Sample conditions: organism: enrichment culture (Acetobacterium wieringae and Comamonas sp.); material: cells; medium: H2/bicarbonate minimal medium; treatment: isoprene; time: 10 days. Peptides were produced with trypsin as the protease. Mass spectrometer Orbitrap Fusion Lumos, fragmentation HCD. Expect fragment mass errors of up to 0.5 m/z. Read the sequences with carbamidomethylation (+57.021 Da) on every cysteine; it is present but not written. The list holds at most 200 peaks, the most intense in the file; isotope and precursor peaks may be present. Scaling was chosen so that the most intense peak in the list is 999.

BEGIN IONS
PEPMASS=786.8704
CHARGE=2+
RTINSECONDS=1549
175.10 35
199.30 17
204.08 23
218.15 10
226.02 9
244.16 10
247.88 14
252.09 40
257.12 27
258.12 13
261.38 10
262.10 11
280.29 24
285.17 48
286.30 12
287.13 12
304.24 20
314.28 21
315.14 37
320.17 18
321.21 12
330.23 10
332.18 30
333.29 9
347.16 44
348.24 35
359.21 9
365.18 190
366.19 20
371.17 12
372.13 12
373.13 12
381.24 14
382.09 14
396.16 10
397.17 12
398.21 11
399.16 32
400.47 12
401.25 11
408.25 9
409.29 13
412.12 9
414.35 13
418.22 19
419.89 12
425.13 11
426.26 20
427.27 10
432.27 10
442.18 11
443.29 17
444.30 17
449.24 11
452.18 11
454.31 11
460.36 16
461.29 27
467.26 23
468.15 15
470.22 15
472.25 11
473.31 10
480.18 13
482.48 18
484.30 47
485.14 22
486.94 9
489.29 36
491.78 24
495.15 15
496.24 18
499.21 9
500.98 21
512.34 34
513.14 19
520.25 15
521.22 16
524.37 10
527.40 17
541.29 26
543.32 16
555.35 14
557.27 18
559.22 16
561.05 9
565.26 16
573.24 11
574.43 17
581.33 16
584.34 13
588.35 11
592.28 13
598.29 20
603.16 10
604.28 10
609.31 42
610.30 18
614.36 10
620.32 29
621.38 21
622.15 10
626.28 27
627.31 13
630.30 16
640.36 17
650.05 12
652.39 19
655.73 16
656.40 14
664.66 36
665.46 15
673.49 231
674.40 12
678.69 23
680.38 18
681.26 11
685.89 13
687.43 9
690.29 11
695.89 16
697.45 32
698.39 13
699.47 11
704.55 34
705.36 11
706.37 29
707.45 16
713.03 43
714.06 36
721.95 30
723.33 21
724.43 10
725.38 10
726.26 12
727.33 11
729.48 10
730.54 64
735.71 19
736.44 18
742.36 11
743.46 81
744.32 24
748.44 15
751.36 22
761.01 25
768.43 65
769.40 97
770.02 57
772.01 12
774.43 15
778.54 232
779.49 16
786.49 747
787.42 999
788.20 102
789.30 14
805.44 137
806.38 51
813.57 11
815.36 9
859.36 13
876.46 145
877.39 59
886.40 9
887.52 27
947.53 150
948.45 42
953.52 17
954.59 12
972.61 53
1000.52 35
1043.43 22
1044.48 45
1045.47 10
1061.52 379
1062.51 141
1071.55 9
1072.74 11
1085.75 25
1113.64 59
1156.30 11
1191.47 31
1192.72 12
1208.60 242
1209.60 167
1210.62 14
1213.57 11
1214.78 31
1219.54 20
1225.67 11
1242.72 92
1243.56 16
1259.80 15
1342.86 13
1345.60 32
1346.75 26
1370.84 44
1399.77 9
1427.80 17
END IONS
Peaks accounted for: y1 175.10, y2 304.24, b3-H2O 347.16, b3 365.18, b3 isotope 366.19, y4 418.22, y5-NH3 472.25, a4 484.30, y5 489.29, b4 512.34, b5-NH3 609.31, b5-NH3 isotope 610.30, y6 620.32, y13++ 673.49, b6-NH3 680.38, b6 697.45, b6 isotope 698.39, y14++ 730.54, y7 748.44, b7-NH3 751.36, b7 768.43, y8 805.44, y8 isotope 806.38, y9 876.46, y9 isotope 877.39, y10 947.53, y10 isotope 948.45, b9 953.52, b9 isotope 954.59, y11-NH3 1044.48, y11-NH3 isotope 1045.47, y11 1061.52, y11 isotope 1062.51, y12-NH3 1191.47, y12 1208.60, y12 isotope 1209.60, y13 1345.60, y13 isotope 1346.75
Peptide matches:
- INHFNAAGQMAGGER (prob. 99%)
Monoisotopic mass: 1571.7263 Da
Backbone bonds with an ion: 13 of 14
Neutral mass: 1571.726 Da
Residues the ladder does not order: none